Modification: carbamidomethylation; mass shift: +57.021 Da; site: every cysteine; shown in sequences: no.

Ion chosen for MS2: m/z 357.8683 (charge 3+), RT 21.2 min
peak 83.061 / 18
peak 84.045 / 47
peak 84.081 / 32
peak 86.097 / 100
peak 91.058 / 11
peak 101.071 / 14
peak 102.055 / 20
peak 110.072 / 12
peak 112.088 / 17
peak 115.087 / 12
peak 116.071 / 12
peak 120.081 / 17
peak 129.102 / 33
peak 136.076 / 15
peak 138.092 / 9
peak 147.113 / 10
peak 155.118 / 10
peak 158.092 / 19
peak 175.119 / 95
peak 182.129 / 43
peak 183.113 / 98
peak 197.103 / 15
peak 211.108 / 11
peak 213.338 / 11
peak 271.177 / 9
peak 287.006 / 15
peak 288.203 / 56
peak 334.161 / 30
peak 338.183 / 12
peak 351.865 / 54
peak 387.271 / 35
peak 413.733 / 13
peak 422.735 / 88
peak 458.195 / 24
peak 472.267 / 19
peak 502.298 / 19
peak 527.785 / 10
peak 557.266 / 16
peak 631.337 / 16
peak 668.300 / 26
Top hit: QVGREDVIR
Confidence: 99%
Could also be: none found
Chemical formula: C44H78N16O15 | Error: -0.2 ppm | Explained intensity: 61% | Bonds covered: 7 of 8 | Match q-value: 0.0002 | Source protein: Ankyrin (DPMN_032705, A0A9D4RI74) | Position in protein: 579-587 | Measured neutral mass: 1070.583 Da | Order taken from the database: G3-R4
Peak assignments:
mz,ion
84.045,immonium E-H2O
86.097,immonium L/I
101.071,a1
102.055,immonium E
112.088,immonium R-NH3
158.092,y1-NH3
175.119,y1
211.108,b2-NH3
271.177,y2-NH3
288.203,y2
334.161,b6-H2O^2
351.865,prec-H2O^3
387.271,y3
413.733,y7-H2O^2
422.735,y7^2
472.267,y8^2
502.298,y4
631.337,y5
668.300,b6-NH3

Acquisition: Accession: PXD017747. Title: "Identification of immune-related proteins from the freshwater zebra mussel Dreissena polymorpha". The sample material stems from Dreissena polymorpha. Protease: trypsin. Spectra from Q Exactive HF.